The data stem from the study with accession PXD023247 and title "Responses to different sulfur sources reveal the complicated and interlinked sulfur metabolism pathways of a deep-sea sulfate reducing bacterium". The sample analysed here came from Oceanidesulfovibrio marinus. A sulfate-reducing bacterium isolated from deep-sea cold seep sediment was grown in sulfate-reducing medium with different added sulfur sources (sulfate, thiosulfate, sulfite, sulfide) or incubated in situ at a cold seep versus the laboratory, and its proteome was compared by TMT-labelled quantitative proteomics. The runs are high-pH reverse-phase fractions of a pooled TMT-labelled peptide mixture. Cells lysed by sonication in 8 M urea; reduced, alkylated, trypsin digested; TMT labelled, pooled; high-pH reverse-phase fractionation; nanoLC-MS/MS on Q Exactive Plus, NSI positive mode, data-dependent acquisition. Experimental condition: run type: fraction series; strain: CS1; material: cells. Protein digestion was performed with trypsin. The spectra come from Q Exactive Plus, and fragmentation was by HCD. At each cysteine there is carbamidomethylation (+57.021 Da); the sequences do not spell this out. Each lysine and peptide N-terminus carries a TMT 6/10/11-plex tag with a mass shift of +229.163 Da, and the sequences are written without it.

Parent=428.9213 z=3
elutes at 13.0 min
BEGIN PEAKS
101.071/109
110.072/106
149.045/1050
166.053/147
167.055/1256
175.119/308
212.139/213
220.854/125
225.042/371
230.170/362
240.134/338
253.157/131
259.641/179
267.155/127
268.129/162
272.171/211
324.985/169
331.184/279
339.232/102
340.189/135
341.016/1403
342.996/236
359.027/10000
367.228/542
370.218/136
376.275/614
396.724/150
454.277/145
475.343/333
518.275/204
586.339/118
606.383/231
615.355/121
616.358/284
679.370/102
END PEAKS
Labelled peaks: y1 at 376.28, y2 at 475.34, y3 at 606.38, b1 at 367.23, b4 at 679.37, b4²⁺ at 340.19, b3-H2O²⁺ at 267.16, b4-H2O²⁺ at 331.18, a1 at 339.23, Q immonium at 101.07, H immonium at 110.07, intact tag at 230.17
Suggested sequence: HPSQMVK
Confidence in the match: good, 90%
PTMs: only the fixed ones
Formula: C51[13C]8H99N13[15N]2O14S
Error: -0.4 ppm
Backbone bonds with an ion: 4 of 6
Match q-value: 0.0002
Source protein: Small ribosomal subunit protein bS1 (DQK91_03295, A0A6P1ZKT8)
Organism: Oceanidesulfovibrio marinus
Neutral mass: 1283.742 Da